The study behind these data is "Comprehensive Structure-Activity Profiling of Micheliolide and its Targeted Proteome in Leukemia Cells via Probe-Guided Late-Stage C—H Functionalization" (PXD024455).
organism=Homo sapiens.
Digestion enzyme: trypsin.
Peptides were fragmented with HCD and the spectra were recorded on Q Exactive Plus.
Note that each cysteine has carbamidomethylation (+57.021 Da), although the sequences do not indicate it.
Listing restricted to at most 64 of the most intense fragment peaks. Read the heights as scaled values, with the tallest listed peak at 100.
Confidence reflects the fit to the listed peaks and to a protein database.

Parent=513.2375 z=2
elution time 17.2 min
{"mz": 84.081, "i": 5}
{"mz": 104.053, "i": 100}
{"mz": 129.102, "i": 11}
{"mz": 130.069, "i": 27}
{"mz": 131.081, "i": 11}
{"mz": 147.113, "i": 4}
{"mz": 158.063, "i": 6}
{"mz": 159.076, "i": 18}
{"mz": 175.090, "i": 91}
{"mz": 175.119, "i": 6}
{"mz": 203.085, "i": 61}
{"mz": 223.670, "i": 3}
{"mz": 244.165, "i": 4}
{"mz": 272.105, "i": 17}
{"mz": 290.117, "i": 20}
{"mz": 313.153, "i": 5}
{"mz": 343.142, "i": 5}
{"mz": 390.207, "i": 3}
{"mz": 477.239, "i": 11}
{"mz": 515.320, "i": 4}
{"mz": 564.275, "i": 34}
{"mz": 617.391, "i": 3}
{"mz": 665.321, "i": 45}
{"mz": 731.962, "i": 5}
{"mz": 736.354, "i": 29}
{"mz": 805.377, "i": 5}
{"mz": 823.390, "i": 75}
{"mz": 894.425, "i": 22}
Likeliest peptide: MASATSSSQR
Estimated confidence: 0.99
Mods: none | Calculated monoisotopic mass: 1024.4608 Da | Precursor error: -0.3 ppm | Bond coverage: 8 of 9 | From protein: E3 ubiquitin-protein ligase UHRF1 (UHRF1, Q96T88) | Residues: 386-395 | Neutral mass: 1024.460 Da
Fragment ions:
m/z 175.119: y1
m/z 390.207: y3
m/z 477.239: y4
m/z 564.275: y5
m/z 665.321: y6
m/z 736.354: y7
m/z 823.390: y8
m/z 894.425: y9
m/z 203.085: b2
m/z 290.117: b3
m/z 805.377: y8-H2O
m/z 272.105: b3-H2O
m/z 343.142: b4-H2O
m/z 175.090: a2
m/z 131.081: int AS-CO
m/z 159.076: int AS
m/z 104.053: imm M